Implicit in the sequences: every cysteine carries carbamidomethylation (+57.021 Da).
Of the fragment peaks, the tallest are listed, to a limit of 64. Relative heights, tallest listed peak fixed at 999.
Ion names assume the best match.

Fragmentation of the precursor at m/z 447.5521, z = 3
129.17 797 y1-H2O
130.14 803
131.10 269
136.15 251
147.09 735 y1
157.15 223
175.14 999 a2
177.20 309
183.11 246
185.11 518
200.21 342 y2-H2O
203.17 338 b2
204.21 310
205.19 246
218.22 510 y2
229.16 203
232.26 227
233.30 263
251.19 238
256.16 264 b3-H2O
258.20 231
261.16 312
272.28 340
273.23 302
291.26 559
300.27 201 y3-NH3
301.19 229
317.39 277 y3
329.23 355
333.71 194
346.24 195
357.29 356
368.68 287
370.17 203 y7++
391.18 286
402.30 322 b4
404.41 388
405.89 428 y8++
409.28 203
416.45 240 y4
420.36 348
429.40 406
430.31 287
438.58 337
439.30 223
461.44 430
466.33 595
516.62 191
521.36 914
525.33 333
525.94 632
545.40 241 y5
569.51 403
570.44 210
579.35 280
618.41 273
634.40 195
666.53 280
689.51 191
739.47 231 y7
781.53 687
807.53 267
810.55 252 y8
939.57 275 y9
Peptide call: DSAQEAGHEVVAK
Probability correct: 99%
Mods: none
Molecular formula: C55H89N17O22
Precursor error: -1.7 ppm
Backbone bonds with an ion: 9 of 12
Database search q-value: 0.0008
Residues whose order the peaks leave open: D1-S2, A3-Q4, G7-H8

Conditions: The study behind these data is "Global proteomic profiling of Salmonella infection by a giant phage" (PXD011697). Enzyme: trypsin. Instrument used: Orbitrap Fusion Lumos. Fragments were measured at unit resolution, so match them within 0.5 m/z.